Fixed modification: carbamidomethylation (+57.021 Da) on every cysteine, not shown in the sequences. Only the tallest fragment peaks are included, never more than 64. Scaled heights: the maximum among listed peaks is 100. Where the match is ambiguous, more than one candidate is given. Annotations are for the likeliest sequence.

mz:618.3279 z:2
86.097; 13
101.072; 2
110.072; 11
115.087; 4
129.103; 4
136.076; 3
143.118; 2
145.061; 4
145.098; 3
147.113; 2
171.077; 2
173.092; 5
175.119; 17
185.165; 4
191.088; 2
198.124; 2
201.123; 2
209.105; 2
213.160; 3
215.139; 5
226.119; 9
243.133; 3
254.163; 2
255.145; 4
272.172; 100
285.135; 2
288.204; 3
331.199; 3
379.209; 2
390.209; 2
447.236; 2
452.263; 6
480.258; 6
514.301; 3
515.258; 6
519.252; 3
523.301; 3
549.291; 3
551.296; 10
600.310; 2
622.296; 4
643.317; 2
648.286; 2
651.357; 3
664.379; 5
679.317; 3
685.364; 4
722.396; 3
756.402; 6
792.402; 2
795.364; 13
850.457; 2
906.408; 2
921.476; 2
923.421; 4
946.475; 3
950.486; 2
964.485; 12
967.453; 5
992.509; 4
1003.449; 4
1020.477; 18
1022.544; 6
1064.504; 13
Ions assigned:
* 175.119 = y1 +R
* 272.172 = y2 +P
* 685.364 = y6
* 756.402 = y7 +A
* 447.236 = y8 2+ +H
* 950.486 = y9 +G
* 173.092 = b2 +TA
* 480.258 = b5 +LGH
* 551.296 = b6 +A
* 664.379 = b7 +L
* 964.485 = b10 +AND
* 254.163 = y2-H2O
* 255.145 = y2-NH3
* 946.475 = b10-H2O
* 145.098 = a2
* 452.263 = a5
* 523.301 = a6
* 209.105 = int(HA)
* 379.209 = int(ALGH)
* 86.097 = imm L/I
* 110.072 = imm H
Rank 1: TALGHALANDPR, secure, 99%
Elemental formula: C52H86N18O17 | Monoisotopic mass: 1234.6418 Da | Precursor mass error: -0.5 ppm | Protein: Secreted protein (SRIMR7_30095, A0ABY3Z7W2) | Stretches of unproven order: T1-A2, A8-D10

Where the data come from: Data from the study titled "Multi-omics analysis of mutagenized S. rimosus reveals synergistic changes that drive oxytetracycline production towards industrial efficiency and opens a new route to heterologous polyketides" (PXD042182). Organism(s): Streptomyces rimosus subsp. rimosus. Sample conditions: material: cells. Digested with trypsin. The measurements were made on Q Exactive HF. Fragment m/z values are singly charged equivalents where a charge could be assigned, and as recorded otherwise.